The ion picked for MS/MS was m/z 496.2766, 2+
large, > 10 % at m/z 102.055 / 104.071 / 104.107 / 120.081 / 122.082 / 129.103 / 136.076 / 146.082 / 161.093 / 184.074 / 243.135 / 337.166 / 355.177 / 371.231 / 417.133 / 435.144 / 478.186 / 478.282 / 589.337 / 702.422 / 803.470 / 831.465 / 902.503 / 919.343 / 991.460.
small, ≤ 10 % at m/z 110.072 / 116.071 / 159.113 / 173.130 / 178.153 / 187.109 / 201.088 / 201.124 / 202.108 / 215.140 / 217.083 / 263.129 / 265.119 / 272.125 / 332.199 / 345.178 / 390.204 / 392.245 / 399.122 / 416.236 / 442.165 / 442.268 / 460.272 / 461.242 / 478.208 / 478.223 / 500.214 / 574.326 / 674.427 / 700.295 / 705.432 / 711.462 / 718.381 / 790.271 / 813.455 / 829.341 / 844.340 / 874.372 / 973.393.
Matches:
1) KELAFLEAA - 99%
Mods: none; Formula: C46H74N10O14; Calculated monoisotopic mass: 990.5386 Da; Cleavages seen: 6 of 8; Protein match: Ethanolamine-phosphate cytidylyltransferase (PCYT2, Q99447); Protein positions: 366-374
What each peak is: 161.093 y2 +AA; 371.231 b3 +KEL; 442.268 b4 +A; 589.337 b5 +F; 702.422 b6 +L; 831.465 b7 +E; 416.236 b7^2; 902.503 b8 +A; 272.125 y3-H2O; 813.455 b7-H2O; 674.427 a6; 803.470 a7; 332.199 int(LAF); 390.204 int(FLE); 461.242 int(ELAF); 102.055 imm. E; 120.081 imm. F

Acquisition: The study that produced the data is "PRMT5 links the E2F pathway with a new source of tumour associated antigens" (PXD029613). The sample analysed here came from Homo sapiens. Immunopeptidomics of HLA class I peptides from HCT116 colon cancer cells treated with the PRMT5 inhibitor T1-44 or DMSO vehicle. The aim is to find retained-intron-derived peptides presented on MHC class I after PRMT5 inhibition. Recorded for this sample: strain: HCT116; material: colon cancer cells. Protease: none. Source instrument: Orbitrap Fusion Lumos.